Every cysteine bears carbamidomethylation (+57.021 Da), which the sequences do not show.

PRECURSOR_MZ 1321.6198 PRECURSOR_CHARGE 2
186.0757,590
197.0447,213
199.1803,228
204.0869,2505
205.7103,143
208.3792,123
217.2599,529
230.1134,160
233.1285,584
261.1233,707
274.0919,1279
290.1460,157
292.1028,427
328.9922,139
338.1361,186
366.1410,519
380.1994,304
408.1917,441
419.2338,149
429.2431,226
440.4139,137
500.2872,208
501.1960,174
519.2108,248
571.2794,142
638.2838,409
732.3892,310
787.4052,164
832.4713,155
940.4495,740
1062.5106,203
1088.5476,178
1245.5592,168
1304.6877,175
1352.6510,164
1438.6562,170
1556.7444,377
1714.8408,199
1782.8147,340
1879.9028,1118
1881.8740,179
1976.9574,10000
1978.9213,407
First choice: EEPYFPPPEGFTYLQDISLEDR 90%
Chemical formula: C122H172N26O40
Monoisotopic mass: 2641.2224 Da
Precursor error: +1.0 ppm
Matched intensity: 60%
Backbone bonds with an ion: 8 of 21
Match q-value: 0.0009
Protein match: Heterogeneous nuclear ribonucleoprotein U-like protein 1 (hnrnpul1l, A0A8M1RF06)
Observed mass: 2641.225 Da
Peak identities:
186.0757,590 (?)
197.0447,213 (?)
199.1803,228 (?)
204.0869,2505 (?)
205.7103,143 (?)
208.3792,123 (?)
217.2599,529 (?)
230.1134,160 (?)
233.1285,584 (internal PY-CO)
261.1233,707 (internal PY)
274.0919,1279 (?)
290.1460,157 (y2)
292.1028,427 (?)
328.9922,139 (?)
338.1361,186 (b3-H2O)
366.1410,519 (?)
380.1994,304 (?)
408.1917,441 (internal PYF)
419.2338,149 (?)
429.2431,226 (?)
440.4139,137 (?)
500.2872,208 (?)
501.1960,174 (b4-H2O)
519.2108,248 (b4)
571.2794,142 (?)
638.2838,409 (?)
732.3892,310 (y6)
787.4052,164 (?)
832.4713,155 (?)
940.4495,740 (y16²⁺)
1062.5106,203 (y18²⁺)
1088.5476,178 (y9)
1245.5592,168 (?)
1304.6877,175 (?)
1352.6510,164 (y11)
1438.6562,170 (?)
1556.7444,377 (y13)
1714.8408,199 (?)
1782.8147,340 (?)
1879.9028,1118 (y16)
1881.8740,179 (?)
1976.9574,10000 (y17)
1978.9213,407 (?)

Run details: Sample species: Danio rerio. Recorded for this sample: material: regenerating mandible tissue. Protein digestion was performed with trypsin. MS used: Q Exactive HF. Peaks come from MaxQuant's processed lists, in which most multiply charged fragments are given as 1+.